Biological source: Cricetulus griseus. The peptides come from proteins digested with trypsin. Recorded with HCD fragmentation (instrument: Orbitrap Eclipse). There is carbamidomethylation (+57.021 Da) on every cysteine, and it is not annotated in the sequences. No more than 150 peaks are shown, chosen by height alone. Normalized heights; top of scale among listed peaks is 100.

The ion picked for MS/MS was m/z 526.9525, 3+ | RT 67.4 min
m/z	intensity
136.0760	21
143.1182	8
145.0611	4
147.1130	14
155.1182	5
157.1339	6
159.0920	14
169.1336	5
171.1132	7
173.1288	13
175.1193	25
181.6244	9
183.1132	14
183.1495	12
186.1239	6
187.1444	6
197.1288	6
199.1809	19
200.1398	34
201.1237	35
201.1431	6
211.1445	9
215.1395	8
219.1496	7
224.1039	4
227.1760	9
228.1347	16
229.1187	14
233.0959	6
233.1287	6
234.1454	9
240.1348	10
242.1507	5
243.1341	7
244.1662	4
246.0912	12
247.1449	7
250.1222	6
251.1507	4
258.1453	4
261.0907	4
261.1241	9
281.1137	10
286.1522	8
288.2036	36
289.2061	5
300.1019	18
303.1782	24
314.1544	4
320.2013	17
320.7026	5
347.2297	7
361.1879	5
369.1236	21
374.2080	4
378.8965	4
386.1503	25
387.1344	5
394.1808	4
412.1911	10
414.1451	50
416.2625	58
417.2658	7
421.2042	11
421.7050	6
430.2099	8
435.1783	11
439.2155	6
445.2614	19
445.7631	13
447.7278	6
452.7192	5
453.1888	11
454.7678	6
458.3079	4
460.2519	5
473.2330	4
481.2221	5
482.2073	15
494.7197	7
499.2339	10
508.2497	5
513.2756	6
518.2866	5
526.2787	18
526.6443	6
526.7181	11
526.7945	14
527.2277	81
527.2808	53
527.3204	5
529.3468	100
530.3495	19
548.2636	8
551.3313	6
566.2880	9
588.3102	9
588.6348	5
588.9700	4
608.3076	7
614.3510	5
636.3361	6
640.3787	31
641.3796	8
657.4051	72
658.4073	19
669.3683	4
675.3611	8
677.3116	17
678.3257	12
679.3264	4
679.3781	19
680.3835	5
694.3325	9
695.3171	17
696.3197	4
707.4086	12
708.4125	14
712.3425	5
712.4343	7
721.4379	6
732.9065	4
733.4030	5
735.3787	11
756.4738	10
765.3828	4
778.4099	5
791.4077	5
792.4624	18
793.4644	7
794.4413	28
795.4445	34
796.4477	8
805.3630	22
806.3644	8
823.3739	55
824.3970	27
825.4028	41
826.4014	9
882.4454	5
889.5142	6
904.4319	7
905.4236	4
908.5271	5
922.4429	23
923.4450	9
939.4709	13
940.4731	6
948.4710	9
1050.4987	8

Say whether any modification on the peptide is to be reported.
No, there is none to report.

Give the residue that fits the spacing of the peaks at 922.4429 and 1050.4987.
With a residue mass of 128.0586, glutamine (Q) matches the gap of 128.0558.

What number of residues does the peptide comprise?
12 residues in total.

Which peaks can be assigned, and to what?
529.3468 (y4); 657.4051 (y5); 416.2625 (y3); 823.3739 (b6); 640.3787 (y5-NH3); 175.1193 (y1); 303.1782 (y2); 922.4429 (b7); 805.3630 (b6-H2O); 658.4073 (y5 13C); 530.3495 (y4 13C); 677.3116 (b5-H2O); 695.3171 (b5); 159.0920 (W immonium); 453.1888 (b3); 435.1783 (b3-H2O); 412.1911 (b6(2+)); 756.4738 (y6); 923.4450 (b7 13C); 1050.4987 (b8); 286.1522 (y2-NH3); 641.3796 (y5-NH3 13C); 548.2636 (b4-H2O); 806.3644 (b6-H2O 13C); 904.4319 (b7-H2O); 417.2658 (y3 13C); 452.7192 (b7-H2O(2+)); 508.2497 (internal HLEQ); 905.4236 (b7-NH3); 696.3197 (b5 13C)

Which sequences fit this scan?
#1 EWHLEQVQLIQR (0.99)
Another precursor seems to contribute: IGFFQGDIR/2 at m/z 526.78, with 171.1132 (b2); 288.2036 (y2); 460.2519 (y4); 588.3102 (y5); 735.3787 (y6); 882.4454 (y7); 939.4709 (y8)